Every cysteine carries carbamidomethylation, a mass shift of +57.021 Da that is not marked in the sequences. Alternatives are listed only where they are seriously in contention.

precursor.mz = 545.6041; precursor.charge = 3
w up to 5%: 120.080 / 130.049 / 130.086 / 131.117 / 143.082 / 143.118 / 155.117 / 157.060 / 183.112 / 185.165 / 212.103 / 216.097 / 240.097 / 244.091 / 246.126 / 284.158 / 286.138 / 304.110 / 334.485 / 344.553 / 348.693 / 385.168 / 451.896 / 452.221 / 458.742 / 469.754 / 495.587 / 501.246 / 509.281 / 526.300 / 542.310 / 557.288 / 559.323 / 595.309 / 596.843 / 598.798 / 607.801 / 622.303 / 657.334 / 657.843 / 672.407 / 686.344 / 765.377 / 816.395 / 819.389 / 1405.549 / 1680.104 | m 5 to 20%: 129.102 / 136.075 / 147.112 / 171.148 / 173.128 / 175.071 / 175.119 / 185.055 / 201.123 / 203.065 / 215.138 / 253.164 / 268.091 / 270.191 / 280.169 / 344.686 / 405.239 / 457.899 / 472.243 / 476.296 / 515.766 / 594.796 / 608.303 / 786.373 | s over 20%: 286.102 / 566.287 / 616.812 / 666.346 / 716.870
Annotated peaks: TV-CO internal = 173.13 | a2 = 175.07 | y1 = 175.12 | TV-H2O internal = 183.11 | b2-H2O = 185.06 | TV internal = 201.12 | b2 = 203.07 | TN internal = 216.10 | LR internal = 270.19 | y4 2+ = 280.17 | b3-H2O = 286.10 | b3 = 304.11 | y5 2+ = 344.69 | b4-H2O = 385.17 | y7 2+ = 458.74 | y8 2+ = 515.77 | y4-NH3 = 542.31 | y9-H2O 2+ = 557.29 | y4 = 559.32 | y9 2+ = 566.29 | y10-H2O 2+ = 607.80 | y10-NH3 2+ = 608.30 | y10 2+ = 616.81 | y11-H2O 2+ = 657.33 | y11-NH3 2+ = 657.84 | y11 2+ = 666.35 | y12 2+ = 716.87 | y6-NH3 = 786.37
Hits: {"DSTVTTNIDELRDR": "99%"}
Modified residues: none; Molecular formula: C65H111N21O28; Calculated mass: 1633.7907 Da; Intensity explained: 64%; Bond coverage: 9 of 13; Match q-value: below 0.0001; Taxon: Caenorhabditis elegans

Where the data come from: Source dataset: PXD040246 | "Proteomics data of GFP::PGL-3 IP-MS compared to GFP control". The sample was sourced from Caenorhabditis elegans. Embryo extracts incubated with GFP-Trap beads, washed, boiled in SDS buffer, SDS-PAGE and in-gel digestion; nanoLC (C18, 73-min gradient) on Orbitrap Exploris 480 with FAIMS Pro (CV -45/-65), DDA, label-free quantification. Conditions of this sample: material: embryos; treatment: heat stress (26 °C); extract: GFP-Trap immunoprecipitation. Digestion protease: trypsin. MS/MS on Orbitrap Exploris 480, fragmentation by HCD.